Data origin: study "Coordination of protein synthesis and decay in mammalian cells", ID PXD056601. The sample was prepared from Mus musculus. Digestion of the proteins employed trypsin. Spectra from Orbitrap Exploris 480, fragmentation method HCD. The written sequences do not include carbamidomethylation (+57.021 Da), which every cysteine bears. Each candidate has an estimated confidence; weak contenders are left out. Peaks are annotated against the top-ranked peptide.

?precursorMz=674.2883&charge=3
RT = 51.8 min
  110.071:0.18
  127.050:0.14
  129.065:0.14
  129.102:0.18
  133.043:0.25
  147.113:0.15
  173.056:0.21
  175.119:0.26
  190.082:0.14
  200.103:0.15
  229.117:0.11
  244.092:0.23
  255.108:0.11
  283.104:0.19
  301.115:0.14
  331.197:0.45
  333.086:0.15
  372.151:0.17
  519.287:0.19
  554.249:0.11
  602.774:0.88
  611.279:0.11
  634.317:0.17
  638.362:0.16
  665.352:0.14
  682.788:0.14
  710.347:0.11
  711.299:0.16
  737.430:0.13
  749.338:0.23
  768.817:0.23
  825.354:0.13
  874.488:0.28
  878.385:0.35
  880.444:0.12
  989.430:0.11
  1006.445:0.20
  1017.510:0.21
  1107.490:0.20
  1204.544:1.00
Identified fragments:
129.07: internal AG
133.04: imm. C(cam)
173.06: b2
175.12: y1
200.10: internal AGA
229.12: internal LD
244.09: b3
283.10: b4-H2O
301.12: b4
333.09: internal DGC
372.15: b5
519.29: y4
554.25: y9^2
602.77: y10^2
634.32: y5
682.79: y11^2
711.30: y12^2
749.34: y6
768.82: y13^2
825.35: y14^2
878.39: y7
1006.45: y8
1107.49: y9
1204.54: y10
Assignment: GDAGALDGCPTQEDDTKDR
Confidence in the match: 0.99
Monoisotopic mass: 2019.8440 Da | Error: -0.4 ppm | Matched intensity: 69% | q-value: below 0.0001 | Residues the ladder does not order: G1-D2, T16-D18